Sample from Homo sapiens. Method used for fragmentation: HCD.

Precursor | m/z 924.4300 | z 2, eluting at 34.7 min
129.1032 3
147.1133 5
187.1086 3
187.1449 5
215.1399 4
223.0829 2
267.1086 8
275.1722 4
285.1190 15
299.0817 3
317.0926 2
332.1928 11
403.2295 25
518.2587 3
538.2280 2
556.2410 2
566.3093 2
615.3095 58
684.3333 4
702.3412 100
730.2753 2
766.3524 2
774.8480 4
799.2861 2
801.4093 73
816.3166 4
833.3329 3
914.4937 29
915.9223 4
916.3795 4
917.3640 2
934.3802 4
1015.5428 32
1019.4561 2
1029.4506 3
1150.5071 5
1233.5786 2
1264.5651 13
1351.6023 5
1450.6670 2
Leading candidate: SEWRNC(+57.02)TIVSPDAGGAK (0.90)
Mods: carbamidomethylation on C6
Monoisotopic mass: 1846.8632 Da
Mass error: -9.6 ppm
Share of listed intensity explained: 85%
Backbone bonds with an ion: 10 of 16
Protein match: Ribose-phosphate pyrophosphokinase 1 (PRPS1, P60891)
Species: Homo sapiens
Observed mass: 1846.845 Da
Order not shown by the fragments: S1-C6, G15-A16
Interpreted peaks:
- y1-H2O, 129.10
- y1, 147.11
- int. VS, 187.11
- int. TI-CO, 187.14
- int. TI, 215.14
- y3, 275.17
- y4, 332.19
- y5, 403.23
- y6, 518.26
- y7, 615.31
- y8-H2O, 684.33
- y8, 702.34
- y9, 801.41
- b6-NH3, 816.32
- b6, 833.33
- y10, 914.49
- precursor-NH3++, 915.92
- b7-H2O, 916.38
- b7-NH3, 917.36
- b7, 934.38
- y11, 1015.54
- b8-H2O, 1029.45
- b10, 1233.58